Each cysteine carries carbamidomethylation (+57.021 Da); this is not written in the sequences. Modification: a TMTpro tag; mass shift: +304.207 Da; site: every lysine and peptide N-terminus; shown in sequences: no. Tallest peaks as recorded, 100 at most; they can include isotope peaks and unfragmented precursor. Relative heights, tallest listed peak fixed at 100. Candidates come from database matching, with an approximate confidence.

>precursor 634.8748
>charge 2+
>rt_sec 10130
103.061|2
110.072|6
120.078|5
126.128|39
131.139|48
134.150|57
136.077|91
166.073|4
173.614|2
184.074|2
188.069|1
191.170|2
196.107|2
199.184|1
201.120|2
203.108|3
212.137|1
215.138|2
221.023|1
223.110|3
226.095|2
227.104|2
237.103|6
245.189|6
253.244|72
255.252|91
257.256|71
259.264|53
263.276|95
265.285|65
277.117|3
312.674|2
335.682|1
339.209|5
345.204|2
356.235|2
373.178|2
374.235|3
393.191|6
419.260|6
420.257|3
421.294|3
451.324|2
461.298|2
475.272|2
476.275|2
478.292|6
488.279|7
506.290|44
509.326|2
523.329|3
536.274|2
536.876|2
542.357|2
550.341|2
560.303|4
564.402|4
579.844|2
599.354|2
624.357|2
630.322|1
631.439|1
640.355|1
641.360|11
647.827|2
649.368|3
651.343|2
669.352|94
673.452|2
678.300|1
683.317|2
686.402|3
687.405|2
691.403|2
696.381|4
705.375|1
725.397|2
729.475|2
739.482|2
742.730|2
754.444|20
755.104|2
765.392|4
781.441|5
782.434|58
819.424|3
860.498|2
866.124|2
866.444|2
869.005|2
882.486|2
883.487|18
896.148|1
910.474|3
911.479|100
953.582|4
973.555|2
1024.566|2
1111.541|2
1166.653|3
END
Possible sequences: {"NSYLEILL": "fairly confident"}
Calculated monoisotopic mass: 1267.7348 Da; Mass error: +0.2 ppm; Explained intensity: 49%; Bond coverage: 6 of 7; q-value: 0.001; Termini: one end was not made by the enzyme; Residues the ladder does not order: none
Peak labels:
ion	m/z
b5	911.479
b3	669.352
imm(Y)	136.077
b4	782.434
reporter	134.150
reporter	131.139
b2	506.290
reporter	126.128
a4	754.444
a5	883.487
a3	641.360
b2-H2O	488.279
y2	245.189
a2	478.292
b1	419.260
b3-H2O	651.343
b6	1024.566

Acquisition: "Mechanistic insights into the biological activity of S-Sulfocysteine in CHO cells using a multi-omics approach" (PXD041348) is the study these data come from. Organism(s): Cricetulus griseus. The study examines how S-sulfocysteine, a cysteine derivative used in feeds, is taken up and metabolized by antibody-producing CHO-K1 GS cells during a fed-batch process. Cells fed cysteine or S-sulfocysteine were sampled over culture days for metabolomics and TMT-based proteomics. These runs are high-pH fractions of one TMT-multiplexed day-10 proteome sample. Experimental condition: run type: fraction series; strain: CHO-K1 GS; material: cells; extract: tryptic peptides, high pH reversed-phase fraction; fraction: fraction 2. The enzyme used for digestion was trypsin. Mass spectrometer: timsTOF Pro.